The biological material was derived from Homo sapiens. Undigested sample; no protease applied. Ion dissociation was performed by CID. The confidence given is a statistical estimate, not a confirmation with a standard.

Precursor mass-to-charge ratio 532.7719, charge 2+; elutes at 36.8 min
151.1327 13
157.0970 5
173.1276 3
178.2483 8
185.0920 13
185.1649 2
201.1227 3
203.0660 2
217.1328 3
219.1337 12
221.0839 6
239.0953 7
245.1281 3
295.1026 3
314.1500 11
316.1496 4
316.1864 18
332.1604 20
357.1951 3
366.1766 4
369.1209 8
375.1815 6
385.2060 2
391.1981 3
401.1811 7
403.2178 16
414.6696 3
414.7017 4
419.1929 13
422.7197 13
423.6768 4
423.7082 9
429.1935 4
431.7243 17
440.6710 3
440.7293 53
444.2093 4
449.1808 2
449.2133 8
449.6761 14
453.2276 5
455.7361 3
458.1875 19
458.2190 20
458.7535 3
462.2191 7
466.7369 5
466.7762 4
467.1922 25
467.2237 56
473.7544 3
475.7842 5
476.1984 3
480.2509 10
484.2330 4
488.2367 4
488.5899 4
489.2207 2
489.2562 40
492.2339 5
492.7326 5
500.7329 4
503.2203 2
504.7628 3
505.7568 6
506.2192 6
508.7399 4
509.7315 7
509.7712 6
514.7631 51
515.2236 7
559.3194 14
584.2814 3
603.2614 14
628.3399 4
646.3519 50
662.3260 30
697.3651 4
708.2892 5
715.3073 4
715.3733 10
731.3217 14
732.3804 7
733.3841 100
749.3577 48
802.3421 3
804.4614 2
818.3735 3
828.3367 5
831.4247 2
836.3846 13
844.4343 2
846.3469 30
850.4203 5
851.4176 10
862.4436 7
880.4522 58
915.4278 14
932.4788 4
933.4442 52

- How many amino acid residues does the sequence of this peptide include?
  The peptide has 10 residues.

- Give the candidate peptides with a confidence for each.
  {"SPFSSRSPSL": "99%"}

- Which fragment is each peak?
  157.0970 a2; 185.0920 b2; 201.1227 y2-H2O; 217.1328 internal PF-CO; 219.1337 y2; 245.1281 internal PF; 314.1500 b3-H2O; 316.1864 y3; 332.1604 b3; 366.1766 b7-H2O²⁺; 375.1815 b7²⁺; 385.2060 y4-H2O; 391.1981 a4; 401.1811 b4-H2O; 403.2178 y4; 414.7017 b8-H2O²⁺; 419.1929 b4; 423.7082 b8²⁺; 431.7243 y8-H2O²⁺; 440.7293 y8²⁺; 458.2190 b9-H2O²⁺; 467.2237 b9²⁺; 480.2509 y9-H2O²⁺; 489.2562 y9²⁺; 506.2192 b5; 559.3194 y5; 628.3399 y6-H2O; 646.3519 y6; 662.3260 b6; 715.3733 y7-H2O; 733.3841 y7; 749.3577 b7; 862.4436 y8-H2O; 880.4522 y8; 915.4278 b9-H2O; 933.4442 b9
Apparently also in the isolation window: MPKMDQDSL, charge 2, m/z 532.74; its peaks: 357.1951 b3; 462.2191 y4; 488.2367 b4; 603.2614 b5; 708.2892 y6; 731.3217 b6; 836.3846 y7; 846.3469 b7